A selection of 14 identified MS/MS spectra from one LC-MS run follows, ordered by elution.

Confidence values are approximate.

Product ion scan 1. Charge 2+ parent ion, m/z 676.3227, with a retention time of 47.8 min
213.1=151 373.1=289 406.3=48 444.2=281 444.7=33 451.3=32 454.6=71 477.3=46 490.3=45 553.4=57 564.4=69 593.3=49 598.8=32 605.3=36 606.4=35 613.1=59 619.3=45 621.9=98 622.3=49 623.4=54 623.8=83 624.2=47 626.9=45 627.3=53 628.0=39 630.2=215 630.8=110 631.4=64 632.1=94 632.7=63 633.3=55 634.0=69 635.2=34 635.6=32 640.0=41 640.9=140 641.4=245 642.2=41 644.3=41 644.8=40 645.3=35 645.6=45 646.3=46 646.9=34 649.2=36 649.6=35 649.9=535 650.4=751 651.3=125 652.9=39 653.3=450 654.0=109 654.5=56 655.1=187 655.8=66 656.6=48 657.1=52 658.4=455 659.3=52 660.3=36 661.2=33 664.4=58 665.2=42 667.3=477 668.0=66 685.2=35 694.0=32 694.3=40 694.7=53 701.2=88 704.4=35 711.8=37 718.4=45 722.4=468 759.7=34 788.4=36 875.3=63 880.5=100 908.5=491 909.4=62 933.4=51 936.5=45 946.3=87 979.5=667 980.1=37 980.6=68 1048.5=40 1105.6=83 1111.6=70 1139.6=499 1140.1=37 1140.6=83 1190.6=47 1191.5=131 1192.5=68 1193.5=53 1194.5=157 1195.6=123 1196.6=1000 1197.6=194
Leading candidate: [TMTpro]-TASSAWAC[Carbamidomethyl]GH [99%]
Molecular formula: C51[13C]7H87N15[15N]2O18S
Monoisotopic mass: 1350.6311 Da
Bond coverage: 9 of 9
Order taken from the database: none
Ions assigned: 1196.6 -> b9 | 979.5 -> b7 | 1139.6 -> b8 | 908.5 -> b6 | 667.3 -> prec-H2O 2+ | 722.4 -> b5 | 373.1 -> y3 | 444.2 -> y4 | 630.2 -> y5 | 1197.6 -> b9 13C | 213.1 -> y2 | 880.5 -> a6 | 701.2 -> y6 | 946.3 -> y9 | 1111.6 -> a8 | 564.4 -> b3 | 875.3 -> y8 | 909.4 -> b6 13C | 623.4 -> a4 | 406.3 -> b1 | 477.3 -> b2 | 788.4 -> y7 | 704.4 -> b5-H2O

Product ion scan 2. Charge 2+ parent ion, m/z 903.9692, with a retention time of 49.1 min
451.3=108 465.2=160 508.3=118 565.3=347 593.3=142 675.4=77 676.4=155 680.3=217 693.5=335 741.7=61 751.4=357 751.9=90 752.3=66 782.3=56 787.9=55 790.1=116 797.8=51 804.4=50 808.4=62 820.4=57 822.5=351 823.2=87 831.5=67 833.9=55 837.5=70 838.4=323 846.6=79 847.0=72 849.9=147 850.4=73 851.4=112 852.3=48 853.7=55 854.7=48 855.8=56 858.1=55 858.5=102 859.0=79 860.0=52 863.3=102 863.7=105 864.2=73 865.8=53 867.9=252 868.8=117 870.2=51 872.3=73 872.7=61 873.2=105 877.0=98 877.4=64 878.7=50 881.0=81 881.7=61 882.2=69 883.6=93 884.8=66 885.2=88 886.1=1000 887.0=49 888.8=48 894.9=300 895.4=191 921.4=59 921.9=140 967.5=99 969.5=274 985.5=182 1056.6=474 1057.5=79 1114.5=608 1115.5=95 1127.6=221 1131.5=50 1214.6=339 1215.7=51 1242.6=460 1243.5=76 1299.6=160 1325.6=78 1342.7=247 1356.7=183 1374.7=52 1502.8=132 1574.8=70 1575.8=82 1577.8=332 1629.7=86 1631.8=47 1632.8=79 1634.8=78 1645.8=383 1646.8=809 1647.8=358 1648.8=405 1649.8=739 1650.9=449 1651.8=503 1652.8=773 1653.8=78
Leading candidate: [TMTpro]-C[Carbamidomethyl]QSASFEQGGK[TMTpro] [99%]
Molecular formula: C64[13C]14H125N17[15N]4O25S
Monoisotopic mass: 1805.9227 Da
Bond coverage: 10 of 10
Order taken from the database: none
Ions assigned: 1114.5 -> b7 | 1056.6 -> y7 | 1242.6 -> b8 | 751.4 -> b4 | 822.5 -> y5 | 565.3 -> y3 or a2 | 1214.6 -> y9 | 693.5 -> y4 | 838.4 -> b5 | 894.9 -> prec-H2O 2+ | 969.5 -> y6 | 1342.7 -> y10 | 1127.6 -> y8 | 680.3 -> b3 | 1356.7 -> b10 | 985.5 -> b6 | 465.2 -> b1 | 1299.6 -> b9 | 676.4 -> y4-NH3 | 593.3 -> b2 | 508.3 -> y2 | 451.3 -> y1 | 967.5 -> b6-H2O | 1115.5 -> b7 13C | 1057.5 -> y7 13C | 1325.6 -> y10-NH3 | 675.4 -> y4-H2O | 1243.5 -> b8 13C | 820.4 -> b5-H2O | 1215.7 -> y9 13C | 804.4 -> y5-H2O

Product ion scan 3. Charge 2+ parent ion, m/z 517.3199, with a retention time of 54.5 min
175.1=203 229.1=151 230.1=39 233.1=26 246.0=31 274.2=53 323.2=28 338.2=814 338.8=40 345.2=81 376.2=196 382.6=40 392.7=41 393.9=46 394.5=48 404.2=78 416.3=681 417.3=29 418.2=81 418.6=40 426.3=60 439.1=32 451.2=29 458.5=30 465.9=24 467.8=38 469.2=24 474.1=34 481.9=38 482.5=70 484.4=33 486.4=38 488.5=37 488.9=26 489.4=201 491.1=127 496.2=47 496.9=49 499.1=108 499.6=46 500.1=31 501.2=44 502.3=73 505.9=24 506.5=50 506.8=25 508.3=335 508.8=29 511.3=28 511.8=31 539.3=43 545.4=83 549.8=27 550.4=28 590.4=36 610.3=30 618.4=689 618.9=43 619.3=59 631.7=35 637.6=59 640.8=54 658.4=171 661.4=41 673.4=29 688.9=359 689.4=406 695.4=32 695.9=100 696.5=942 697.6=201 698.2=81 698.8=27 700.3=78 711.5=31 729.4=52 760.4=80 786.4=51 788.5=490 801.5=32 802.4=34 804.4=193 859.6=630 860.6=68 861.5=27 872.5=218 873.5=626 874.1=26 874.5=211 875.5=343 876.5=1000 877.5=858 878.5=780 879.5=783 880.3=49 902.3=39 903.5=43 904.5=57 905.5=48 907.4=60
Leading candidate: [TMTpro]-ALEAVAR [85%]; else [TMTpro]-AIEAVAR [10%]
The sequence fits with Ile and with Leu.
Molecular formula: C39[13C]7H81N11[15N]2O13
Monoisotopic mass: 1032.6252 Da
Bond coverage: 6 of 6
Order taken from the database: none
Ions assigned under the best match: 618.4 -> b3 | 416.3 -> y4 | 859.6 -> b6 | 788.5 -> b5 | 689.4 -> b4 | 508.3 -> prec-H2O 2+ | 175.1 -> y1 | 489.4 -> b2 | 376.2 -> b1 | 658.4 -> y6 | 229.1 -> y2-NH3 | 545.4 -> y5 | 345.2 -> y3 | 860.6 -> b6 13C | 590.4 -> a3 | 417.3 -> y4 13C

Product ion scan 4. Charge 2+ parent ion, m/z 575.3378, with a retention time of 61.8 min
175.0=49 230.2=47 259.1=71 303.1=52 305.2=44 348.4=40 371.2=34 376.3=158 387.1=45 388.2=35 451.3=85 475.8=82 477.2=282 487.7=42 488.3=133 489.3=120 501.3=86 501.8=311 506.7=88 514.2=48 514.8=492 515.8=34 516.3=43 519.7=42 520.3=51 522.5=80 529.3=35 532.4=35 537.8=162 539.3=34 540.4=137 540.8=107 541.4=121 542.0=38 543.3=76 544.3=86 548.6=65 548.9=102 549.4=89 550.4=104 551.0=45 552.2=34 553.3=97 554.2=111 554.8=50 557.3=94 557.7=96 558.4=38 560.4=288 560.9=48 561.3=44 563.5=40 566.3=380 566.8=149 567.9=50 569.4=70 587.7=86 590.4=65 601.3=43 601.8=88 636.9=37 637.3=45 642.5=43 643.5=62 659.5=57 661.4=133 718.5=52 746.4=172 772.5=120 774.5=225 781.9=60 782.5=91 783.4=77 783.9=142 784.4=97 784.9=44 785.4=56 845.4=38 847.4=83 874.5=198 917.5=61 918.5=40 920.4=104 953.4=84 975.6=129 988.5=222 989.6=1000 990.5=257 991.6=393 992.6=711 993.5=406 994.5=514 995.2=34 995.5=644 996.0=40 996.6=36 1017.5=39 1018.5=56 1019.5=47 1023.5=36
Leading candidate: [TMTpro]-ALAWQTR [90%]
Molecular formula: C46[13C]7H85N13[15N]2O13
Monoisotopic mass: 1148.6627 Da
Bond coverage: 6 of 6
Order taken from the database: none
Ions assigned: 566.3 -> prec-H2O 2+ | 560.4 -> b3 | 774.5 -> y6 | 874.5 -> b5 | 746.4 -> b4 | 376.3 -> b1 | 661.4 -> y5 | 975.6 -> b6 | 489.3 -> b2 | 590.4 -> y4 | 718.5 -> a4 | 348.4 -> a1 | 532.4 -> a3

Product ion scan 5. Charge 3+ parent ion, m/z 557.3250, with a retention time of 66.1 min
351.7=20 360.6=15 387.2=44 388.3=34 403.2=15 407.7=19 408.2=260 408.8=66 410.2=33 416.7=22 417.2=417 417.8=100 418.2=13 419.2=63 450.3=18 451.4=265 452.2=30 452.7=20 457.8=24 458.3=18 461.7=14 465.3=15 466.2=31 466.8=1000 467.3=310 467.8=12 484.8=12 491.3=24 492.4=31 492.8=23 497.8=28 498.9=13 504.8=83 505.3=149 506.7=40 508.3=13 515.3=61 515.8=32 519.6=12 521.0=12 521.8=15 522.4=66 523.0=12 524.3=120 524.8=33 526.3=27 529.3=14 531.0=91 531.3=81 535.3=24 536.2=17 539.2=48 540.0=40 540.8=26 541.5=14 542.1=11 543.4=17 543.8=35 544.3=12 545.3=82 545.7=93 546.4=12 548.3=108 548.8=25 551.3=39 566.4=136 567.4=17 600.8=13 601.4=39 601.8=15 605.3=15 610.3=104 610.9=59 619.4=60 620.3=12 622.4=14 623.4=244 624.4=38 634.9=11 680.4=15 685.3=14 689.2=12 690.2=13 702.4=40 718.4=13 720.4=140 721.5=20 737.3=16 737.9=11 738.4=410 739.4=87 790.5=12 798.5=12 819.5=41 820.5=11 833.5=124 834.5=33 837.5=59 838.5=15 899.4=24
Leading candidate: [TMTpro]-SVQTLVDGDK[TMTpro] [99%]
Molecular formula: C60[13C]14H126N14[15N]4O24
Monoisotopic mass: 1668.9543 Da
Bond coverage: 8 of 9
Order taken from the database: S1-V2
Ions assigned: 466.8 -> b6 2+ | 417.2 -> b5 2+ | 738.4 -> y4 | 451.4 -> y1 | 408.2 -> b5-H2O 2+ | 623.4 -> y3 | 720.4 -> b4 | 566.4 -> y2 | 833.5 -> b5 | 524.3 -> b7 2+ | 548.3 -> y2-H2O | 610.3 -> b9 2+ | 739.4 -> y4 13C | 419.2 -> y5 2+ | 619.4 -> b3 | 837.5 -> y5 | 702.4 -> b4-H2O | 624.4 -> y3 13C | 834.5 -> b5 13C | 452.2 -> y1 13C | 526.3 -> y7 2+ | 491.3 -> b2 | 721.5 -> b4 13C | 567.4 -> y2 13C | 838.5 -> y5 13C | 620.3 -> b3 13C

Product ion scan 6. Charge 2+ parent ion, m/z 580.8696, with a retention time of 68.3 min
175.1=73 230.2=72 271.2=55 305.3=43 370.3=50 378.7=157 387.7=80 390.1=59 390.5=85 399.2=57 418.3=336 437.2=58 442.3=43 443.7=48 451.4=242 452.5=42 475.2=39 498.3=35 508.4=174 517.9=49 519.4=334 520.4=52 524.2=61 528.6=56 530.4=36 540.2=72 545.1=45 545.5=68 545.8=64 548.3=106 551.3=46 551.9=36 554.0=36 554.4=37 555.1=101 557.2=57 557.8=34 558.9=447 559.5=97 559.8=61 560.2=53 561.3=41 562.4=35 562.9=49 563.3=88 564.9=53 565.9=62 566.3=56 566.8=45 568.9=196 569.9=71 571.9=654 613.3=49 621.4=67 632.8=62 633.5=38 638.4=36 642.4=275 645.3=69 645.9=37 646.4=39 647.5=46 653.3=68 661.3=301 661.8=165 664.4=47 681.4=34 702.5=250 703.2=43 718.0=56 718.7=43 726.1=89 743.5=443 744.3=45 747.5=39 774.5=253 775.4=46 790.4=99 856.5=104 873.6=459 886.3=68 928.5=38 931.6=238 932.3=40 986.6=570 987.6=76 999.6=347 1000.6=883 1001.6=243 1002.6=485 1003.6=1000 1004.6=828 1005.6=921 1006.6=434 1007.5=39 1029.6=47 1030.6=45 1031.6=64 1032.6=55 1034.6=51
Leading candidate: [TMTpro]-LTPSAVLR [99%]
Molecular formula: C46[13C]7H94N12[15N]2O14
Monoisotopic mass: 1159.7249 Da
Bond coverage: 5 of 7
Order taken from the database: P3-A5
Ions assigned: 571.9 -> prec-H2O 2+ | 986.6 -> b7 | 873.6 -> b6 | 743.5 -> y7 | 418.3 -> b1 | 519.4 -> b2 | 642.4 -> y6 | 774.5 -> b5 | 390.5 -> a1 | 987.6 -> b7 13C | 175.1 -> y1 | 271.2 -> y2-NH3 | 520.4 -> b2 13C | 775.4 -> b5 13C | 744.3 -> y7 13C

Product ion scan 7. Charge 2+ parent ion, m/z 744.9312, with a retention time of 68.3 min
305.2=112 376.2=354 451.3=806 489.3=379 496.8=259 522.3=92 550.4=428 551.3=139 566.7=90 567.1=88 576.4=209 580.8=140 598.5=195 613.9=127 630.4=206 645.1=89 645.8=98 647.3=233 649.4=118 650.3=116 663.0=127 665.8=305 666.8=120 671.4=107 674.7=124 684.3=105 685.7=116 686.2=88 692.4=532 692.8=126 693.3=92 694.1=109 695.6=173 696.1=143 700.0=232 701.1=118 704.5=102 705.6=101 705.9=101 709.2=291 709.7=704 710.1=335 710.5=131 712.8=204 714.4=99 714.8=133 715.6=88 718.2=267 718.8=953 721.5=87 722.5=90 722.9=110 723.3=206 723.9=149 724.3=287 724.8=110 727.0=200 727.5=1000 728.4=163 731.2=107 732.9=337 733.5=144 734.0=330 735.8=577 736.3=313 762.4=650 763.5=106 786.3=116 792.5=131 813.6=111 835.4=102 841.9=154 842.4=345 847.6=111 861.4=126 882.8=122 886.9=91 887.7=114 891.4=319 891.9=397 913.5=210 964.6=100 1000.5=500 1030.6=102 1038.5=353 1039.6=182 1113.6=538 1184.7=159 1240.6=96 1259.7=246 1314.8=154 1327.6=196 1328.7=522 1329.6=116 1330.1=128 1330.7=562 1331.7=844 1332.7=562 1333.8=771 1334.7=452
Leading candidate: [TMTpro]-ALSADEFK[TMTpro] [99%]
Molecular formula: C55[13C]14H111N11[15N]4O20
Monoisotopic mass: 1487.8481 Da
Bond coverage: 7 of 7
Order taken from the database: none
Ions assigned: 727.5 -> y3 | 451.3 -> y1 | 762.4 -> b5 | 735.8 -> prec-H2O 2+ | 1113.6 -> y7 | 1000.5 -> y6 | 489.3 -> b2 | 376.2 -> b1 | 1038.5 -> b7 | 842.4 -> y4 | 891.4 -> b6 | 647.3 -> b4 | 913.5 -> y5 | 576.4 -> b3 | 598.5 -> y2 | 1039.6 -> b7 13C | 728.4 -> y3 13C | 763.5 -> b5 13C

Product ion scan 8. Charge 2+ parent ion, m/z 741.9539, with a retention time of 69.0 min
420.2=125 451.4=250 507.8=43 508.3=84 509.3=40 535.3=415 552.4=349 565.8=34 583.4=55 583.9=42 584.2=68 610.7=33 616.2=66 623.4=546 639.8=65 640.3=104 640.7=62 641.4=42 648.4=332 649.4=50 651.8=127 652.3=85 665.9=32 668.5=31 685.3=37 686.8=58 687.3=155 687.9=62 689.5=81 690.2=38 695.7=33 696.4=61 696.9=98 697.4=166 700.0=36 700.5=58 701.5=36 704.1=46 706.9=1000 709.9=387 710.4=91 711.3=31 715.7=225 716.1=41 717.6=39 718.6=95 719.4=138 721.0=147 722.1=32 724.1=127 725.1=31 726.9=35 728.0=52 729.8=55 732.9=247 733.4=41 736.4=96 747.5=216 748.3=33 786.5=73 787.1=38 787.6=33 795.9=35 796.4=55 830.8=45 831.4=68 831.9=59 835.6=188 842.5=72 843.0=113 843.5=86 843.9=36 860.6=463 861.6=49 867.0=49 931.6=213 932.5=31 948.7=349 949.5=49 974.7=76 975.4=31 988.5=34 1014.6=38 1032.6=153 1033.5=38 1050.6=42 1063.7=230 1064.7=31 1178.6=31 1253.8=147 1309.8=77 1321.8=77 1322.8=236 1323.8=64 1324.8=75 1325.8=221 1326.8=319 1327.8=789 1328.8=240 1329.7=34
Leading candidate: [TMTpro]-DDLVIATK[TMTpro] [99%]
Molecular formula: C54[13C]14H117N11[15N]4O20
Monoisotopic mass: 1481.8950 Da
Bond coverage: 7 of 7
Order taken from the database: none
Ions assigned: 623.4 -> y3 | 860.6 -> b5 | 535.3 -> b2 | 948.7 -> y6 | 552.4 -> y2 | 648.4 -> b3 | 451.4 -> y1 | 732.9 -> prec-H2O 2+ | 1063.7 -> y7 | 747.5 -> b4 | 931.6 -> b6 | 835.6 -> y5 | 1032.6 -> b7 | 719.4 -> y4-NH3 or a4 | 420.2 -> b1 | 736.4 -> y4 | 718.6 -> y4-H2O | 842.5 -> b5-H2O | 649.4 -> b3 13C | 861.6 -> b5 13C | 949.5 -> y6 13C | 1014.6 -> b7-H2O | 1033.5 -> b7 13C | 748.3 -> b4 13C | 1064.7 -> y7 13C | 932.5 -> b6 13C

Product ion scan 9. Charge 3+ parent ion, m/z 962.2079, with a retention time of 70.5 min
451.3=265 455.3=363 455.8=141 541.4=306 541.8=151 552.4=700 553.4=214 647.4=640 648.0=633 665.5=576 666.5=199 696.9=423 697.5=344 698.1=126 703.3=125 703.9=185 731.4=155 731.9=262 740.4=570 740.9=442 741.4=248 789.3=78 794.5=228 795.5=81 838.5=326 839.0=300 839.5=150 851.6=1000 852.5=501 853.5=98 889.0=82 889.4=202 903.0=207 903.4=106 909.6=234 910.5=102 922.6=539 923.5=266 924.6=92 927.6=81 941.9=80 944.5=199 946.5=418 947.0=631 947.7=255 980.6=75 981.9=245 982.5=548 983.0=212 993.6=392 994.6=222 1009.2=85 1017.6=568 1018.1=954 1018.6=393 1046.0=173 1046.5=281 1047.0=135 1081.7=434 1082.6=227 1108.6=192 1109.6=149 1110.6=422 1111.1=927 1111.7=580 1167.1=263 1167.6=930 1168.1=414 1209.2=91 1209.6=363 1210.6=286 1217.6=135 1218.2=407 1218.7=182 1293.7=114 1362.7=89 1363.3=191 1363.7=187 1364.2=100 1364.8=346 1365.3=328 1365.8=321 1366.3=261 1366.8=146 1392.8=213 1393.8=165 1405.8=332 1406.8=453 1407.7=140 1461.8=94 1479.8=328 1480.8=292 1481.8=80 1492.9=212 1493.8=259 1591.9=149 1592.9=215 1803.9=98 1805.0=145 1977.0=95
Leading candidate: [TMTpro]-K[TMTpro]GDATPDVSPVTDAAGELTK[TMTpro] [99%]
Molecular formula: C107[13C]21H213N25[15N]6O42
Monoisotopic mass: 2883.6011 Da
Bond coverage: 15 of 19
Order taken from the database: K1-D3, P6-D7, G16-E17
Ions assigned: 851.6 -> y5 | 1111.1 -> b17 2+ | 552.4 -> y2 | 647.4 -> b7 2+ | 665.5 -> y3 | 740.4 -> b9 2+ | 1017.6 -> b15 2+ | 922.6 -> y6 | 852.5 -> y5 13C | 1081.7 -> b5 | 696.9 -> b8 2+ | 946.5 -> b13 2+ | 993.6 -> y7 | 455.3 -> b3 2+ | 1209.6 -> y9 | 1405.8 -> y11 | 1479.8 -> b9 | 838.5 -> b11 2+ | 541.4 -> b5 2+ | 1480.8 -> b9 13C | 1210.6 -> y9 13C | 923.5 -> y6 13C | 451.3 -> y1 | 1167.1 -> b18 2+ | 981.9 -> b14 2+ | 909.6 -> b3 | 794.5 -> y4 or b2 | 1082.6 -> b5 13C | 994.6 -> y7 13C | 553.4 -> y2 13C | 1392.8 -> b8 | 1492.9 -> y12 | 903.0 -> y15 2+ | 889.4 -> b12 2+ | 666.5 -> y3 13C | 1108.6 -> y8 | 1046.0 -> y18 2+ or b16 2+ | 1393.8 -> b8 13C | 1591.9 -> y13 | 1109.6 -> y8 13C | 1217.6 -> b19 2+ | 703.3 -> y11 2+ | 1293.7 -> b7 | 910.5 -> b3 13C | 1803.9 -> y15 | 1461.8 -> b9-H2O | 789.3 -> b10 2+ | 980.6 -> b4

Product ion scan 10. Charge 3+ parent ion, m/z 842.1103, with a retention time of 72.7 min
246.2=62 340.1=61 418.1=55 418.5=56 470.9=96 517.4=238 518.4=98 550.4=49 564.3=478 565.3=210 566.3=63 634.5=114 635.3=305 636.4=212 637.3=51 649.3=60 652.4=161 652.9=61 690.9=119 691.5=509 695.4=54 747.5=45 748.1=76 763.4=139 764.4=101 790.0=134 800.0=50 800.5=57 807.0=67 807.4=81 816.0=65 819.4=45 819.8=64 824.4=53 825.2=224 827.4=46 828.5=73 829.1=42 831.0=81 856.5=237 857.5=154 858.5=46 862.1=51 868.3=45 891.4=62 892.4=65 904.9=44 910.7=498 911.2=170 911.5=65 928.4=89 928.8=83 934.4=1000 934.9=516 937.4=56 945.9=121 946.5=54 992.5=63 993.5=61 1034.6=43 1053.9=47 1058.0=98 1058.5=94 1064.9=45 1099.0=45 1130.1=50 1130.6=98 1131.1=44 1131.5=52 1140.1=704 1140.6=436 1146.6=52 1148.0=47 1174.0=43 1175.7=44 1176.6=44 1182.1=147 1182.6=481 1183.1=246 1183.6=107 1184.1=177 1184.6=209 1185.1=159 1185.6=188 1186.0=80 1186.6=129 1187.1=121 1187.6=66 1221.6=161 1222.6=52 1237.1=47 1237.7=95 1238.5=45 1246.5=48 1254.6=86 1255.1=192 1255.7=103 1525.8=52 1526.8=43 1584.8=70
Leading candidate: [TMTpro]-LTDTAQTADTFDK[TMTpro]FDAR [90%]
Molecular formula: C98[13C]14H176N24[15N]4O37
Monoisotopic mass: 2523.3102 Da
Bond coverage: 7 of 16
Order taken from the database: T2-D3, T4-Q6, T7-D9, T10-D12, K13-D15
Ions assigned: 934.4 -> b6 | 1140.1 -> b15 2+ | 1184.6 -> y7-H2O | 1221.6 -> b9 | 652.4 -> y8 2+ | 945.9 -> y14 2+ | 634.5 -> b3 | 470.9 -> y5 2+ | 1584.8 -> b12 | 246.2 -> y2 | 1222.6 -> b9 13C | 1053.9 -> y16 2+ | 1175.7 -> b16 2+

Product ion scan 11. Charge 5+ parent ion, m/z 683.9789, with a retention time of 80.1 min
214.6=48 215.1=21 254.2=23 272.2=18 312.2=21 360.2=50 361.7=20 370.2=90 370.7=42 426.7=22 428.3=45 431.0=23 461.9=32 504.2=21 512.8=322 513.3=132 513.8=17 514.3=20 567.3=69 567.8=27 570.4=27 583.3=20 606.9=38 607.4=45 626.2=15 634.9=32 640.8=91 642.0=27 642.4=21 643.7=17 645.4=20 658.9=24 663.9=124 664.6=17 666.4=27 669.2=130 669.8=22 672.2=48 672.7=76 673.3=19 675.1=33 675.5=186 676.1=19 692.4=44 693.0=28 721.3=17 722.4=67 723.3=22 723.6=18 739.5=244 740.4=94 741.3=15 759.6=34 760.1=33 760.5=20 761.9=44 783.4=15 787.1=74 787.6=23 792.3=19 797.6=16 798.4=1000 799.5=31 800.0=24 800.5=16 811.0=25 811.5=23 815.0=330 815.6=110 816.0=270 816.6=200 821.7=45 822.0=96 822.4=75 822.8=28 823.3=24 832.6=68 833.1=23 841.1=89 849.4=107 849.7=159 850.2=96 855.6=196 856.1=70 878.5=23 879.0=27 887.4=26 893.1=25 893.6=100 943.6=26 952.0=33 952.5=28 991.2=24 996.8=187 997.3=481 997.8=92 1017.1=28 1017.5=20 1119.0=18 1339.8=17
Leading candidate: [TMTpro]-FTLVRPDRPTTTETIPFDATLPVDRPR [99%]
Molecular formula: C147[13C]7H248N40[15N]2O45
Monoisotopic mass: 3414.8584 Da
Bond coverage: 8 of 26
Order taken from the database: F1-L3, V4-T14, P16-D18, T20-L21, V23-D24, R25-R27
Ions assigned: 798.4 -> b18 3+ | 997.3 -> b24 3+ | 512.8 -> y9 2+ | 739.5 -> y6 | 855.6 -> b20 3+ or y15-NH3 2+ | 893.6 -> a5 or b21 3+ | 822.0 -> b19 3+ | 740.4 -> y6 13C | 640.8 -> b14 3+ | 370.2 -> y6 2+ | 722.4 -> y6-NH3 | 428.3 -> y3 | 1017.1 -> b15 2+ | 666.4 -> b3 | 254.2 -> y2-H2O | 723.3 -> y6-NH3 13C | 642.4 -> y5

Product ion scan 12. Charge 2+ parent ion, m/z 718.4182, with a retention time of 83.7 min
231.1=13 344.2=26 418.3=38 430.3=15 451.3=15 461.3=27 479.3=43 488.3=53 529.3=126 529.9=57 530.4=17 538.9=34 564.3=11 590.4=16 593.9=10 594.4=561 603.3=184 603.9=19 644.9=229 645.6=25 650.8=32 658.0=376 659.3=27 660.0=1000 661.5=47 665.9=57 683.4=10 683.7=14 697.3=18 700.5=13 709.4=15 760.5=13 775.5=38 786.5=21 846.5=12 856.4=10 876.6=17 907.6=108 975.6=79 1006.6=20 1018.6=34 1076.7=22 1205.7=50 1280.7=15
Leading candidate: [TMTpro]-ITAAGGTVTELV [90%]
Molecular formula: C57[13C]7H111N13[15N]2O21
Monoisotopic mass: 1434.8254 Da
Bond coverage: 6 of 11
Order taken from the database: T2-A3, A4-T7, L11-V12
Ions assigned: 975.6 -> b8 | 1205.7 -> b10 | 418.3 -> b1 | 1018.6 -> y11 | 461.3 -> y4 | 1076.7 -> b9 | 876.6 -> b7 | 590.4 -> b3

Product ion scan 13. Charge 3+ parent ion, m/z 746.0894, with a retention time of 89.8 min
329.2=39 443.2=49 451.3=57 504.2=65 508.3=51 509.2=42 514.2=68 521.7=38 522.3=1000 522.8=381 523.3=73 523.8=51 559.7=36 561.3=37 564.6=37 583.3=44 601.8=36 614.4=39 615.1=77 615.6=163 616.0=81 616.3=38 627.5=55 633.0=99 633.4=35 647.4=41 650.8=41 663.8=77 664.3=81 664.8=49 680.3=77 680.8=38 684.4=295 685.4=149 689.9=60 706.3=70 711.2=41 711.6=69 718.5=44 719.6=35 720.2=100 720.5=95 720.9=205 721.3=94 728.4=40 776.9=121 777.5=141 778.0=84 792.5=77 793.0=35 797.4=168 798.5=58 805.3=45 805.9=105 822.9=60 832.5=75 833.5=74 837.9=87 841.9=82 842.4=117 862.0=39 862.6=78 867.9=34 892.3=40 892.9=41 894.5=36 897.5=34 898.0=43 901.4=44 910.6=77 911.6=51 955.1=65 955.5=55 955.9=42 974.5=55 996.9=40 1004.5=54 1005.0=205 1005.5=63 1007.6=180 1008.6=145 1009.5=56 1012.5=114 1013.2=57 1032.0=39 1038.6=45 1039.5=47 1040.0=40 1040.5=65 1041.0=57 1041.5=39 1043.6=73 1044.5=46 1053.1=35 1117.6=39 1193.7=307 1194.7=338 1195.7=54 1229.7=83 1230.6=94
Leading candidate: [TMTpro]-RGEIPADWPLIGLANPGR [99%]
Molecular formula: C95[13C]7H163N27[15N]2O27
Monoisotopic mass: 2235.2449 Da
Bond coverage: 10 of 17
Order taken from the database: R1-E3, I4-D7, P16-R18
Ions assigned: 522.3 -> b7 2+ | 1193.7 -> y11 | 684.4 -> y7 | 720.9 -> b10 2+ | 1007.6 -> y10 | 797.4 -> y8 | 615.6 -> b8 2+ | 685.4 -> y7 13C | 1008.6 -> y10 13C | 776.9 -> b11 2+ | 805.9 -> b12 2+ | 1229.7 -> b8 | 664.3 -> b9 2+ | 1043.6 -> b7 | 514.2 -> y5 | 798.5 -> y8 13C | 627.5 -> y6 | 443.2 -> y4 | 1044.5 -> b7 13C | 647.4 -> b3 | 329.2 -> y3 | 862.0 -> b13 2+ | 897.5 -> b14 2+

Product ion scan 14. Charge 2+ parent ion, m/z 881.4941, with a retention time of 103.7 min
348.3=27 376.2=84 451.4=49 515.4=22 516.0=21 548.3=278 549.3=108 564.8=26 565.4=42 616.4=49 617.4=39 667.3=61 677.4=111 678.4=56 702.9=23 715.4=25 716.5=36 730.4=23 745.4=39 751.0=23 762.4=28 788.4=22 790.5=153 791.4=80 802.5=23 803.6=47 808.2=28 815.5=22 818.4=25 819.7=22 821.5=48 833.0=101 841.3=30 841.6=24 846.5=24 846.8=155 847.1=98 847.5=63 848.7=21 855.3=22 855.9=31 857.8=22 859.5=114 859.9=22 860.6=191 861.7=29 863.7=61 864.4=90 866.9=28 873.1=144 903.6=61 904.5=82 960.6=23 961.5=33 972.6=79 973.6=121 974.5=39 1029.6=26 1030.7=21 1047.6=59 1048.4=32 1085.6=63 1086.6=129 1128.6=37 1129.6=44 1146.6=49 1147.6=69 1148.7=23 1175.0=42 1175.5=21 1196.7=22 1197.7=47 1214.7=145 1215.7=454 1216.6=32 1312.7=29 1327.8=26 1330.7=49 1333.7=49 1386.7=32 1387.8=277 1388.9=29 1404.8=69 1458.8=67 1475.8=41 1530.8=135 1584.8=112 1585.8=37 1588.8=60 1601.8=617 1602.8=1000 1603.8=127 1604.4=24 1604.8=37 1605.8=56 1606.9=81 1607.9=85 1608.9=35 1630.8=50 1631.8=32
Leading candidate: [TMTpro]-AGDEILGSVWAALR [99%]
Molecular formula: C73[13C]7H129N19[15N]2O23
Monoisotopic mass: 1760.9746 Da
Bond coverage: 8 of 13
Order taken from the database: G2-D3, W10-R14
Ions assigned: 548.3 -> b3 | 790.5 -> b5 | 1214.7 -> y11 | 859.5 -> y8 | 677.4 -> b4 | 549.3 -> b3 13C | 376.2 -> b1 | 791.4 -> b5 13C | 972.6 -> y9 | 1085.6 -> y10 | 903.6 -> b6 | 1047.6 -> b8 | 678.4 -> b4 13C | 1146.6 -> b9 | 616.4 -> y5 | 1197.7 -> y11-NH3 | 1128.6 -> b9-H2O | 1312.7 -> y12-NH3 | 762.4 -> a5 | 348.3 -> a1 | 1029.6 -> b8-H2O | 715.4 -> y6 | 802.5 -> y7 | 960.6 -> b7 | 1196.7 -> y11-H2O | 1030.7 -> b8-H2O 13C

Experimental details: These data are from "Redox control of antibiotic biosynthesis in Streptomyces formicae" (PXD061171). This sample is of Streptomyces formicae origin. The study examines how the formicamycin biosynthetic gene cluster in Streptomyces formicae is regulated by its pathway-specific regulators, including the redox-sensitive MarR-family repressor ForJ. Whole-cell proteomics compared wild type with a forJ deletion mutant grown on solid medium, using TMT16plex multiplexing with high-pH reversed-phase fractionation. Conditions of this sample: material: whole-cell biomass; medium: SFM agar; time: 5 days growth. Proteins were digested with trypsin. Tandem mass spectra were obtained on Orbitrap Eclipse by means of CID fragmentation. Fragment tolerance: 0.5 m/z.